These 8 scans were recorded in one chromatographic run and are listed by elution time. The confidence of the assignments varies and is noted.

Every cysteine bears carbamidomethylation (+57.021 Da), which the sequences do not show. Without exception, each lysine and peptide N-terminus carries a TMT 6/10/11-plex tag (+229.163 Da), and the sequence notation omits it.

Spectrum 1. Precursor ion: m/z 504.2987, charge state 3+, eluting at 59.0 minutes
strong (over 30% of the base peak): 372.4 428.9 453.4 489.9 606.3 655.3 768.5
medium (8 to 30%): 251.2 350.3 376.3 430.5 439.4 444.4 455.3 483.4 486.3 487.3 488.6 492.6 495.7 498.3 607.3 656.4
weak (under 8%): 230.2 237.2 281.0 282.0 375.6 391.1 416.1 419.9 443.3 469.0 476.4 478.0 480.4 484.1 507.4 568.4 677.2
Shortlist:
1. NVPN(deam)LHVMK [fairly high]
2. N(deam)VPNLHVMK [very low]
Modified residues: deamidation on N4; Chemical formula: C62[13C]8H117N15[15N]2O17S
Peak labels, taking the likeliest candidate: 428.9 = y(5) 2+, 453.4 = b(6) 2+, 655.3 = b(4), 606.3 = y(3), 372.4 = y(4) 2+, 768.5 = b(5), 376.3 = y(1), 498.3 = precursor-H2O 3+, 486.3 = y(6) 2+, 444.4 = b(6)-H2O 2+, 607.3 = y(3) iso1, 656.4 = b(4) iso1, 443.3 = b(2), 568.4 = b(8) 2+, 507.4 = y(2)

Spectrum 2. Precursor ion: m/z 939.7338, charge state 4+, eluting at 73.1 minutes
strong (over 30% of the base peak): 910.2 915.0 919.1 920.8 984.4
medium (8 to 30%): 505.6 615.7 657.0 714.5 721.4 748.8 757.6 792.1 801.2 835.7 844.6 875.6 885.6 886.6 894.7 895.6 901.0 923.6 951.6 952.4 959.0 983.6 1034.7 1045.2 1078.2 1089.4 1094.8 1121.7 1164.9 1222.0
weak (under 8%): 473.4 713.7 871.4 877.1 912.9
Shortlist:
1. RLAALALASSENSSSTPEECEEM(ox)SEKPK via the M+1 peak [medium]
2. RLAALALASSENSSSTP(ox)EECEEMSEKPK via the M+1 peak [very low]
Protein match: Nucleolar protein 56 (NOP56, O00567)
Peak labels, taking the likeliest candidate: 984.4 = y(12) 2+, 657.0 = b(11) 2+, 1078.2 = y(14) 2+, 757.6 = b(13) 2+, 1121.7 = y(15) 2+, 1034.7 = y(13) 2+, 801.2 = b(14) 2+, 844.6 = b(15) 2+, 1222.0 = y(17) 2+, 1164.9 = y(16) 2+, 835.7 = b(15)-H2O 2+, 792.1 = b(14)-H2O 2+, 505.6 = b(8) 2+, 871.4 = y(10) 2+, 473.4 = y(2)

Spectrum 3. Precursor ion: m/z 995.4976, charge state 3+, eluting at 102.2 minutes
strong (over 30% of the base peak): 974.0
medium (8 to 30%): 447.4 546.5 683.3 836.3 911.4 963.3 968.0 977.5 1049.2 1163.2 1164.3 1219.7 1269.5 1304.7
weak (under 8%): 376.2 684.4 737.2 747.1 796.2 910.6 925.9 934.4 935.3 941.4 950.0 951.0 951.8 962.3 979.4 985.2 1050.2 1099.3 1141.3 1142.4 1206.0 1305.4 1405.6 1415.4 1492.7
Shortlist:
1. SCM(ox)IVNVNPCASTYDETLHVAK via the M+1 peak [fairly high]
Modified residues: oxidation on M3; Chemical formula: C121[13C]8H209N31[15N]2O41S3; Protein match: Kinesin-like protein KIF20A (KIF20A, O95235)
Peak labels: 968.0 = y(15) 2+, 1219.7 = b(19) 2+, 911.4 = y(14) 2+, 1269.5 = b(20) 2+, 447.4 = y(2), 683.3 = y(4), 546.5 = y(3), 1304.7 = y(9) or b(21) 2+, 1049.2 = b(7), 836.3 = b(5), 376.2 = y(1), 1492.7 = y(11), 747.1 = y(11) 2+, 684.4 = y(4) iso1, 1050.2 = b(7) iso1, 979.4 = b(15) 2+, 1405.6 = y(10), 737.2 = b(4)

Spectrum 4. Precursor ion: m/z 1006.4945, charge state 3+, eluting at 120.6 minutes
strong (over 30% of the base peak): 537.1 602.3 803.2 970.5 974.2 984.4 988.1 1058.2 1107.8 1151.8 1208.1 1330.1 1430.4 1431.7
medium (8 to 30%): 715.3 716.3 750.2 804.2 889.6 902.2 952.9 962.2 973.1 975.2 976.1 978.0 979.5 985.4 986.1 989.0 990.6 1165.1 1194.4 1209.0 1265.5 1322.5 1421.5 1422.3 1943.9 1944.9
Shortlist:
1. EEAEDVSSYLCTESDKIPMAQR via the M+1 peak [high]
Modified residues: only the fixed ones; Chemical formula: C121[13C]8H208N30[15N]2O46S2; Protein match: C-Jun-amino-terminal kinase-interacting protein 3 (MAPK8IP3, Q9UPT6)
Peak labels: 1107.8 = y(17) 2+, 537.1 = y(7) 2+, 1208.1 = b(17) 2+, 803.2 = b(5), 602.3 = y(5), 1151.8 = b(16) 2+, 1058.2 = y(16) 2+, 804.2 = b(5) iso1, 962.2 = y(14)-H2O 2+, 715.3 = y(6), 1265.5 = y(20) 2+, 1421.5 = b(21) 2+, 1322.5 = b(19) 2+, 1165.1 = y(18) 2+, 902.2 = b(6), 973.1 = b(15) 2+, 889.6 = y(13) 2+

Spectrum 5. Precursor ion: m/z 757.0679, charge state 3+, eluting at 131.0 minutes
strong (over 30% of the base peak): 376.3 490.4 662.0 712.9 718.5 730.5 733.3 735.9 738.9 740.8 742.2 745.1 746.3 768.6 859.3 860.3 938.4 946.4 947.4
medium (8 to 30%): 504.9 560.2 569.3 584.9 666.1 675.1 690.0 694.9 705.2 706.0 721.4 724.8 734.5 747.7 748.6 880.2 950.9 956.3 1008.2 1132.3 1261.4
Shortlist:
1. FQQILSWQQM(ox)DQNK via the M+1 peak [high]
Modified residues: oxidation on M10; Chemical formula: C95[13C]8H160N24[15N]2O29S; Protein match: E3 ubiquitin-protein ligase LRSAM1 (LRSAM1, Q6UWE0)
Peak labels: 946.4 = b(6) or y(13) 2+, 859.3 = b(5), 860.3 = b(5) iso1, 376.3 = y(1), 662.0 = y(8) 2+, 490.4 = y(2), 768.6 = b(10) 2+, 733.3 = y(4), 880.2 = y(5), 504.9 = y(6) 2+, 694.9 = b(9) 2+, 705.2 = y(9) 2+, 1008.2 = y(6), 569.3 = y(7) 2+, 560.2 = y(7)-NH3 2+ or y(7)-H2O 2+, 1132.3 = b(7)

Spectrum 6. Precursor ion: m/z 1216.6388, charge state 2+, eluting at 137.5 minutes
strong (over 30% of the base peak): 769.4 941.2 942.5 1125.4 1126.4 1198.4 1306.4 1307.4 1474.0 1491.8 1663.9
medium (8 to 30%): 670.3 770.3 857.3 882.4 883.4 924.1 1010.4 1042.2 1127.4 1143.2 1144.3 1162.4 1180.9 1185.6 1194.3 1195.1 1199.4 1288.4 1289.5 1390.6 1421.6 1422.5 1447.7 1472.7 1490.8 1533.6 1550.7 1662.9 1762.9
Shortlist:
1. ALQQVIQDYTTPPNEELSR via the M+1 peak [medium]
2. ALQQVIQDYTTPPN(deam)EELSR [very low]
Protein match: Translation initiation factor eIF2B subunit delta (EIF2B4, Q9UI10)
Peak labels, taking the likeliest candidate: 941.2 = y(8), 1125.4 = b(8), 1126.4 = b(8) iso1, 1306.4 = y(11), 769.4 = b(5), 1490.8 = b(11), 1472.7 = b(11)-H2O, 882.4 = b(6), 670.3 = b(4), 1289.5 = y(11)-NH3, 1421.6 = y(12), 1288.4 = b(9) or y(11)-H2O, 883.4 = b(6) iso1, 770.3 = b(5) iso1, 1422.5 = y(12) iso1, 1042.2 = y(9), 1662.9 = y(14), 1143.2 = y(10), 1010.4 = b(7)

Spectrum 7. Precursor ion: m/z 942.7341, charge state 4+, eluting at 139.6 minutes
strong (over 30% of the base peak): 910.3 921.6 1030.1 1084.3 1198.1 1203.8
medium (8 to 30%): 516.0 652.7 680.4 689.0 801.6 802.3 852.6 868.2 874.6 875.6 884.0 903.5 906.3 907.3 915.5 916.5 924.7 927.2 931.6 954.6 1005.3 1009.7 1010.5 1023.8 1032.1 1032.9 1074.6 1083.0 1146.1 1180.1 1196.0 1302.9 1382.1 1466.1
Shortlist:
1. TWYPEVPKCEWETPEGCEQVLTGKR via the M+1 peak [fairly high]
2. TWYPEVPKCEWETPEGCEQ(deam)VLTGKR [very low]
Modified residues: only the fixed ones; Chemical formula: C160[13C]12H263N38[15N]3O49S2; Protein match: C4b-binding protein alpha chain (C4BPA, P04003)
Peak labels, taking the likeliest candidate: 921.6 = y(19) 3+, 1030.1 = y(22) 3+, 1084.3 = y(23) 3+, 1198.1 = b(24) 3+, 906.3 = b(5), 1382.1 = y(19) 2+, 680.4 = b(3), 689.0 = y(10) 2+, 852.6 = y(13) 2+, 1083.0 = b(13) 2+, 1005.3 = b(6), 907.3 = b(5) iso1, 1009.7 = y(15) 2+, 802.3 = y(12) 2+, 954.6 = y(20) 3+, 1196.0 = b(15) 2+, 516.0 = y(7) 2+

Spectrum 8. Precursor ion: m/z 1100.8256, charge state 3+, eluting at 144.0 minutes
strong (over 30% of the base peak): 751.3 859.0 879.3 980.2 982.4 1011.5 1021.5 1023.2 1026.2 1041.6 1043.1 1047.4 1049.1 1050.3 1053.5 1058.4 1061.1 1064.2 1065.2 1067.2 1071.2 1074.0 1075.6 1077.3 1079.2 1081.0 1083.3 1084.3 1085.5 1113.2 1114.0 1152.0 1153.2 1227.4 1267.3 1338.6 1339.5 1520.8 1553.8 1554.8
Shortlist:
1. GQEAGGFFEDASQYDENLSFQDM(ox)NLSR [fairly high]
Modified residues: oxidation on M23; Chemical formula: C138[13C]4H207N36[15N]O52S; Protein match: Probable ATP-dependent RNA helicase DDX27 (DDX27, Q96GQ7)
Peak labels: 1026.2 = y(8), 1113.2 = y(9), 859.0 = b(14) 2+, 1338.6 = b(11), 1023.2 = b(8), 1339.5 = b(11) iso1, 879.3 = y(7), 751.3 = y(6), 1114.0 = y(9) iso1, 1267.3 = b(10)

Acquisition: The sample was prepared from Homo sapiens. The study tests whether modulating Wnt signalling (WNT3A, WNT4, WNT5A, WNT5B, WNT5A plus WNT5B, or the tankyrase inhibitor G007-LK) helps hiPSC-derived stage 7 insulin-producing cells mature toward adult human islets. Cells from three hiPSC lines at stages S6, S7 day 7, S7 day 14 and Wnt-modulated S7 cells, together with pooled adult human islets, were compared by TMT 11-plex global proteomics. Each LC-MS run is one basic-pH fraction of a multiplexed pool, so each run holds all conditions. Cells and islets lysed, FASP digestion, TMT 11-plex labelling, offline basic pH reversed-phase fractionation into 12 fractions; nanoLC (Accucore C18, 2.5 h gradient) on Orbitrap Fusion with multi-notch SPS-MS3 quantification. Experimental condition: run type: fraction series; material: hiPSC-derived pancreatic endocrine cells and adult pancreatic islets (mixed in TMT pool); extract: basic pH reversed-phase peptide fraction. Protease: trypsin. Instrument used: Orbitrap Fusion. Fragmentation used: CID. Expect fragment mass errors of up to 0.5 m/z.